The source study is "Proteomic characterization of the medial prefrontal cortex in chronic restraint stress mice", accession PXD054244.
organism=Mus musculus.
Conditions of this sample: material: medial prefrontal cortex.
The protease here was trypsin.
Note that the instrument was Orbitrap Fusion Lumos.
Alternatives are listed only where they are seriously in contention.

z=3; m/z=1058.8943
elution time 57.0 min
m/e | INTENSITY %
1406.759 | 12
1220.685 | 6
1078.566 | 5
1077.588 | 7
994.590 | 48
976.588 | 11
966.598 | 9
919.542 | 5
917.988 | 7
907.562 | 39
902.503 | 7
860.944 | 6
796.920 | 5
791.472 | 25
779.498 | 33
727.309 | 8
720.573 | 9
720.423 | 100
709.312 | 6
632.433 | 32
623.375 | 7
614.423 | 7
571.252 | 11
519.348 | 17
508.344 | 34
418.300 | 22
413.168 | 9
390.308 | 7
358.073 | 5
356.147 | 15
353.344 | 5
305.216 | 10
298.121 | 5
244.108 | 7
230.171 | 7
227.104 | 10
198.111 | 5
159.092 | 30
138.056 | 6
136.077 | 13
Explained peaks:
508.344: y2+ +GK[+304.2071]
623.375: y3+ +D
720.423: y4+ +P
791.472: y5+ +A
1077.588: y8+ +SAQ
418.300: b1+ +[+304.2071]-I
519.348: b2+ +T
632.433: b3+ +L
779.498: b4+ +F
907.562: b5+ +Q
994.590: b6+ +S
1220.685: b8+ +PE
1406.759: b10+ +EG
902.503: y6-NH3+
614.423: b3-H2O+
976.588: b6-H2O+
390.308: a1+
966.598: a6+
227.104: PE internal
244.108: GW internal
356.147: PEE internal
413.168: PEEG internal
727.309: PEEGWQ internal
136.077: Y immonium
159.092: W immonium
305.216: intact tag
Putative peptide: [+304.2071]-ITLFQSPEEGWQLYTSAQAPDGK[+304.2071] (secure, 99%)
Elemental formula: C132[13C]14H222N30[15N]4O44
Calculated mass: 3173.6530 Da
Precursor error: +2.5 ppm
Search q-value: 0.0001
Organism: Mus musculus
Neutral mass: 3173.661 Da
Residues the ladder does not order: P7-E8, E9-G10, W11-T15, S16-Q18, G22-K23